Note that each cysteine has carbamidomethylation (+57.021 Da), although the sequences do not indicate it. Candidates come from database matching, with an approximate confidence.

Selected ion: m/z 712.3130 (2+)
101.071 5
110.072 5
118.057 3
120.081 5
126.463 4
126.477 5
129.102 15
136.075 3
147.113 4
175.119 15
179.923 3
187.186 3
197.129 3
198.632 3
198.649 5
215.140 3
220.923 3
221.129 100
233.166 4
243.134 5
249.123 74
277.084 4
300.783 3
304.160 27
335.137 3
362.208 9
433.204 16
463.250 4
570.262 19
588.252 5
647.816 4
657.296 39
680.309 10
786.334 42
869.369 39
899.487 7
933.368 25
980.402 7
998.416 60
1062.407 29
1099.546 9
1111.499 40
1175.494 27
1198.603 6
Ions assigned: 221.129 -> a2, 249.123 -> b2, 998.416 -> y8-64, 786.334 -> y6, 1111.499 -> y9-64, 657.296 -> y5, 869.369 -> y7-64, 1062.407 -> y8, 304.160 -> y2, 1175.494 -> y9, 933.368 -> y7, 570.262 -> y4, 433.204 -> y3, 175.119 -> y1, 680.309 -> prec-64^2, 362.208 -> b3, 243.134 -> int LE, 120.081 -> F immonium, 588.252 -> y9^2, 110.072 -> H immonium, 277.084 -> int EM(ox), 215.140 -> int LE-28
Rank 1: TFLEM(ox)ESHEER, probability 99%
PTMs: oxidation on M5
Calculated mass: 1422.6085 Da
Precursor error: +2.0 ppm
Measured neutral mass: 1422.611 Da
Stretches of unproven order: T1-F2

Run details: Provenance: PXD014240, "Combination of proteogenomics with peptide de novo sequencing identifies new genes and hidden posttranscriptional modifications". The analysed material came from Sordaria macrospora. Digestion: trypsin.